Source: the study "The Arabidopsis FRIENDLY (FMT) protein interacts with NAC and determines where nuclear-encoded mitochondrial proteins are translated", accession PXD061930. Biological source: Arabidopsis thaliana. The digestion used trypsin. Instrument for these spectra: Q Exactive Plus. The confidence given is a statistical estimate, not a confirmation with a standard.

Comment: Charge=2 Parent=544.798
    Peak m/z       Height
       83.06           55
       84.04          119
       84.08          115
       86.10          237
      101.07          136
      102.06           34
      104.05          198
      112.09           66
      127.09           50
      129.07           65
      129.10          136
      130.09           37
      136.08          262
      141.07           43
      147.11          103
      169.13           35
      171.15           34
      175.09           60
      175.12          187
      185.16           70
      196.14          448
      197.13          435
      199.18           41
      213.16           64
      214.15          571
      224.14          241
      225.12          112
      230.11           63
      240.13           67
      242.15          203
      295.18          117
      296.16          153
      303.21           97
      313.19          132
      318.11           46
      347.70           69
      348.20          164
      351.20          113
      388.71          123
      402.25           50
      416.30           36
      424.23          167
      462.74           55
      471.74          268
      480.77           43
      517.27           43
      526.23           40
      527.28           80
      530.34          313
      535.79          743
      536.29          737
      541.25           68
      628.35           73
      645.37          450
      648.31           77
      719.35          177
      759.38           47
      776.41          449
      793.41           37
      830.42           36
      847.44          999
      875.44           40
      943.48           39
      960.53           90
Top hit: QLAMDNIRK (confidence 99%)
Modified residues: none; Intensity explained: 72%; Observed mass: 1087.581 Da; Order not shown by the fragments: none
Peak labels: [(147.11, "y1"), (303.21, "y2"), (416.30, "y3"), (530.34, "y4"), (645.37, "y5"), (776.41, "y6"), (388.71, "y6²⁺"), (847.44, "y7"), (424.23, "y7²⁺"), (960.53, "y8"), (480.77, "y8²⁺"), (242.15, "b2"), (313.19, "b3"), (471.74, "b8²⁺"), (129.10, "y1-H2O"), (130.09, "y1-NH3"), (628.35, "y5-NH3"), (759.38, "y6-NH3"), (830.42, "y7-NH3"), (224.14, "b2-H2O"), (225.12, "b2-NH3"), (295.18, "b3-H2O"), (296.16, "b3-NH3"), (541.25, "b5-H2O"), (462.74, "b8-H2O²⁺"), (101.07, "a1"), (214.15, "a2"), (535.79, "p-H2O²⁺"), (536.29, "p-NH3²⁺"), (318.11, "internal AMD"), (84.04, "imm(Q-NH3)"), (84.08, "imm(K-NH3)"), (86.10, "imm(L/I)"), (104.05, "imm(M)"), (112.09, "imm(R-NH3)")]